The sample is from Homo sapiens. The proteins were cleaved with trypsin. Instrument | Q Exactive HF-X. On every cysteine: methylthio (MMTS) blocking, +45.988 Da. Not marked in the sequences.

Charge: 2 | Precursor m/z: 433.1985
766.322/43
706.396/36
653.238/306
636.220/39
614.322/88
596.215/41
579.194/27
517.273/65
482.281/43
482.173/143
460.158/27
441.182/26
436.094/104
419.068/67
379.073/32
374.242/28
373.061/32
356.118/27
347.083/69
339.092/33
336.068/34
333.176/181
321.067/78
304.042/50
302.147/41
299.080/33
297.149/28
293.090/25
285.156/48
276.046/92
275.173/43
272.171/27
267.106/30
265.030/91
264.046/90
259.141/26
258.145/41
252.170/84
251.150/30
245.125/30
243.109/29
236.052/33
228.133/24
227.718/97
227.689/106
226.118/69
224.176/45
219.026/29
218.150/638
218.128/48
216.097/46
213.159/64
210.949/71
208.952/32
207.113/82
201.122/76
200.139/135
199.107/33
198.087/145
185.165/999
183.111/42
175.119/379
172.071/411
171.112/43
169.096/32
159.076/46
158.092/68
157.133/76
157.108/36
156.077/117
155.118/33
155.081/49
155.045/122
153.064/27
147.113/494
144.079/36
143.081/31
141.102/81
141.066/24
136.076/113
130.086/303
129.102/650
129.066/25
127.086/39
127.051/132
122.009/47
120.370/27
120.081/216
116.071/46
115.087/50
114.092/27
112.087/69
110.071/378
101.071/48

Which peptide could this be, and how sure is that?
VIGNCDAK
Confidence: 0.99

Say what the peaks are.
y1+ 147.113, y2+ 218.150, y3+ 333.176, y4+ 482.173, y5+ 596.215, y6+ 653.238, y7+ 766.322, b2+ 213.159, y1-H2O+ 129.102, y1-NH3+ 130.086, y2-H2O+ 200.139, y2-NH3+ 201.122, y5-NH3+ 579.194, b3-H2O+ 252.170, a2+ 185.165, internal IGN 285.156, internal GNC 321.067, internal CDA 336.068, internal NCD 379.073, internal GNCD 436.094

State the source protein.
Asparaginyl-tRNA synthetase (NARS2, Q96I59), residues 117 to 124.